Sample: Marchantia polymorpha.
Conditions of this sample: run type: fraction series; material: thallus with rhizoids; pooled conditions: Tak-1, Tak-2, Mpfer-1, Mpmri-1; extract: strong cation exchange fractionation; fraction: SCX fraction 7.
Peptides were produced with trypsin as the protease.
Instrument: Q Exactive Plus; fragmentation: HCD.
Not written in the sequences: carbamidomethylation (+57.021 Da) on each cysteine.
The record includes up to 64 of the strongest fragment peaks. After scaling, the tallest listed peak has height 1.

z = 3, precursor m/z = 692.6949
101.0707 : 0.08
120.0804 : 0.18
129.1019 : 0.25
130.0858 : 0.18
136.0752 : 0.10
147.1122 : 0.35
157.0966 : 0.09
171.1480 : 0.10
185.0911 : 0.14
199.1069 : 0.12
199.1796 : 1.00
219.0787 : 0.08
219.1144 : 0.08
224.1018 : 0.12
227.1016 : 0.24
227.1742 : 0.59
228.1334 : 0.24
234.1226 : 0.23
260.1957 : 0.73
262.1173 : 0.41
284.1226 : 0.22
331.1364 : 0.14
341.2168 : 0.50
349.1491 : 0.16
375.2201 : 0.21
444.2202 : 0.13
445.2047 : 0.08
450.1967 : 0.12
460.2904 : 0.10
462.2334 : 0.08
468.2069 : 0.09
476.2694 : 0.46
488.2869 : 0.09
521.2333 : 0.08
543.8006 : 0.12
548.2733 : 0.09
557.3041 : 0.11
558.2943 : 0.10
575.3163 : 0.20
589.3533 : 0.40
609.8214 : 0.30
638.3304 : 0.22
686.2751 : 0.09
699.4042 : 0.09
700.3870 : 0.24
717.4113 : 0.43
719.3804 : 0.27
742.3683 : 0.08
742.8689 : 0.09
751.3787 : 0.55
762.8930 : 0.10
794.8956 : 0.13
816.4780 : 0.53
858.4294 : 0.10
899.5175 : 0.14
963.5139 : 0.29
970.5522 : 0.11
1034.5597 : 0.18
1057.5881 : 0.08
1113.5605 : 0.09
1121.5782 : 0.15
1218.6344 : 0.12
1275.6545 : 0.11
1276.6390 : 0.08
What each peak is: 101.07 = imm Q, 120.08 = imm F, 129.10 = y1-18, 130.09 = y1-17, 147.11 = y1, 157.10 = int SP-28, 185.09 = int SP, 199.11 = int PE-28, 199.18 = a2, 219.08 = int AM(+15.99), 227.10 = int PE, 227.17 = b2, 228.13 = int LN, 234.12 = int NF-28, 260.20 = y2, 262.12 = int NF, 284.12 = int PEG, 331.14 = int NFS-18, 341.22 = b3, 349.15 = int NFS, 375.22 = y3, 460.29 = a4, 462.23 = int LNFS, 468.21 = int PEGPS, 476.27 = y4, 488.29 = b4, 557.30 = b5-18, 558.29 = b5-17, 575.32 = b5, 589.35 = y5, 609.82 = y11(2+), 638.33 = y12(2+), 699.40 = y6-18, 700.39 = y6-17, 717.41 = y6, 719.38 = y14-64(2+), 742.37 = y14-18(2+), 742.87 = y14-17(2+), 751.38 = y14(2+), 762.89 = y15-64(2+), 794.90 = y15(2+), 816.48 = y7, 858.43 = b8, 899.52 = y8-64, 963.51 = y8, 970.55 = y9-64, 1034.56 = y9, 1057.59 = y10-64, 1113.56 = b11, 1121.58 = y10, 1218.63 = y11, 1275.65 = y12
Match: LLNFSPEGPSAM(+15.99)VQITDLK, very high
Precursor mass error: +1.0 ppm; Cleavages seen: 16 of 18; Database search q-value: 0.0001; Measured neutral mass: 2075.063 Da; Residues whose order the peaks leave open: P6-E7